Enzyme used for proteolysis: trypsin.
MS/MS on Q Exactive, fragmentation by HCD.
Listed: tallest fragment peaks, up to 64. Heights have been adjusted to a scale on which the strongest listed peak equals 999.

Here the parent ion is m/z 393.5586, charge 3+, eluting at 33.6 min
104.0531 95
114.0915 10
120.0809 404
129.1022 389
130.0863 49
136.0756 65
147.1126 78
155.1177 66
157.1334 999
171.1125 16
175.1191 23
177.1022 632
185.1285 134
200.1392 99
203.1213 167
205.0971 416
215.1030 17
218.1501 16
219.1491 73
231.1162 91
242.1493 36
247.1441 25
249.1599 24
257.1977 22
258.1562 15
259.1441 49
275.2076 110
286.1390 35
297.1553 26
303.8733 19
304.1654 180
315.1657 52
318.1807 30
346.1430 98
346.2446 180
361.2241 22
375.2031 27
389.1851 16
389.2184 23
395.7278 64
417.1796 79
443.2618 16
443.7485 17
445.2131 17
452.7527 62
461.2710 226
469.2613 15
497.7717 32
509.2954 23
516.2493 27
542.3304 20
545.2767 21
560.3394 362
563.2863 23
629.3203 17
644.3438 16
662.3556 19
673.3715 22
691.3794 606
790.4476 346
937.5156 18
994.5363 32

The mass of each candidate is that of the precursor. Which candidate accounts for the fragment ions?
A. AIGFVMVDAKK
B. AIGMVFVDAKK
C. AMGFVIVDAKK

Choice A, AIGFVMVDAKK. The matched b and y ions number 15 for A, 11 for B and 5 for C.

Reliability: 99%
Explained peaks:
* 104.0531 = Imm-M
* 120.0809 = Imm-F
* 129.1022 = y1-H2O
* 130.0863 = y1-NH3
* 147.1126 = y1
* 157.1334 = a2
* 171.1125 = internal IG
* 177.1022 = internal GF-CO
* 185.1285 = b2
* 200.1392 = internal AK
* 203.1213 = internal VM-CO
* 205.0971 = internal GF
* 215.1030 = internal VD
* 219.1491 = internal FV-CO
* 231.1162 = internal VM
* 242.1493 = b3
* 247.1441 = internal FV
* 257.1977 = y2-H2O
* 275.2076 = y2
* 286.1390 = internal VDA
* 304.1654 = internal GFV
* 315.1657 = internal DAK
* 318.1807 = internal IGF
* 346.1430 = internal MVD
* 346.2446 = y3
* 361.2241 = a4
* 389.2184 = b4
* 395.7278 = y7^2
* 417.1796 = internal MVDA
* 443.2618 = y4-H2O
* 445.2131 = internal VMVD
* 461.2710 = y4
* 469.2613 = y8^2
* 497.7717 = y9^2
* 542.3304 = y5-H2O
* 560.3394 = y5
* 673.3715 = y6-H2O
* 691.3794 = y6
* 790.4476 = y7
* 937.5156 = y8
* 994.5363 = y9